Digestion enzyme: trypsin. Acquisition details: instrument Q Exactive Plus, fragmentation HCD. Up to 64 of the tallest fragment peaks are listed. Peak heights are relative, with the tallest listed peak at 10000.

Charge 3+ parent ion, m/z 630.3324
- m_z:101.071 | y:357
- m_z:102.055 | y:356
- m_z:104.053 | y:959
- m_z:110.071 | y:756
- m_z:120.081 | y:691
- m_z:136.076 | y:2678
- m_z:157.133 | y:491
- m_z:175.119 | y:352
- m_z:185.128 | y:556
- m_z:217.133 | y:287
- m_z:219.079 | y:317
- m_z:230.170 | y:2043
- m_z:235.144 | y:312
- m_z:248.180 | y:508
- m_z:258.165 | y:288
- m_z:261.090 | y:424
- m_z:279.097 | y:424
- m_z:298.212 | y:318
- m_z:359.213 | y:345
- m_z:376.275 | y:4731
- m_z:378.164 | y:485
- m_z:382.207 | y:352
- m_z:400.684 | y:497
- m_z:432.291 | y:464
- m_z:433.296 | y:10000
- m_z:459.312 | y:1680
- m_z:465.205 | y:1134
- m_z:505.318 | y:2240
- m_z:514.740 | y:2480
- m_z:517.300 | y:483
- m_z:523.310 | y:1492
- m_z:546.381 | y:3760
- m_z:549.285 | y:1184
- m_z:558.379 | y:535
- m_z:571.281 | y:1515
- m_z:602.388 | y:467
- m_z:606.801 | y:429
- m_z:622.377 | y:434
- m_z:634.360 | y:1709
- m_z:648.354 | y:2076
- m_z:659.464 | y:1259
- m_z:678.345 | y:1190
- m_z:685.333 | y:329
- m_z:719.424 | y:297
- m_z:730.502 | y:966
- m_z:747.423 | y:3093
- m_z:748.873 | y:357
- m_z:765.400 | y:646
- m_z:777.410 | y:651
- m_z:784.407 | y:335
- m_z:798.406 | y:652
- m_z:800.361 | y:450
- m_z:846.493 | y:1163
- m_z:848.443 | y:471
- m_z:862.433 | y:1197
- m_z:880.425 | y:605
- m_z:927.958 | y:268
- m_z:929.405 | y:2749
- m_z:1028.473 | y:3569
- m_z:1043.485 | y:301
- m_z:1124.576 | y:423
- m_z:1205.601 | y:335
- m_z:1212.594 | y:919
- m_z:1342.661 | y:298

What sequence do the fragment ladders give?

The precursor at m/z 630.3324 with charge 3+ has a neutral mass of 1887.975 Da.

The y ions, taken from the C-terminus, build up from water plus a proton (19.018):
y1 376.275: +357.257 = K(+229.16)
y2 505.318: +129.043 = E
y3 634.360: +129.042 = E
y4 765.400: +131.040 = M
y5 880.425: +115.025 = D
y6 1043.485: +163.060 = Y
Subtracting the last y ion from MH+: 845.50 = unidentified residues

For the b series, read from the N-terminus and start from a proton (1.007):
b? 549.285: +548.278 = unidentified residues
b? 648.354: +99.069 = V
b? 747.423: +99.069 = V
b? 846.493: +99.070 = V
b? 1124.576: +278.083 = a gap that fits D + Y, or M + M(+15.99) (order open)

What the steps support is <gap 548.278>VVVYDMEEK[TMT6plex]; they leave the rest open.

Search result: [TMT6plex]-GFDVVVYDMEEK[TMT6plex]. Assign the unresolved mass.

[TMT6plex]-GFD accounts for the 548.278 gap (calc. 548.280).
Total: 1887.969 Da calculated, 1887.975 Da from the precursor.

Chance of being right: 99%
Annotation: E immonium = 102.055 | M immonium = 104.053 | F immonium = 120.081 | Y immonium = 136.076 | tag ion = 230.170 | internal-VVV = 298.212 | y1 = 376.275 | internal-VYD = 378.164 | y2 = 505.318 | b3 = 549.285 | y3 = 634.360 | b4 = 648.354 | a5 = 719.424 | b5 = 747.423 | y4 = 765.400 | b6 = 846.493 | y5 = 880.425 | y6 = 1043.485 | b8 = 1124.576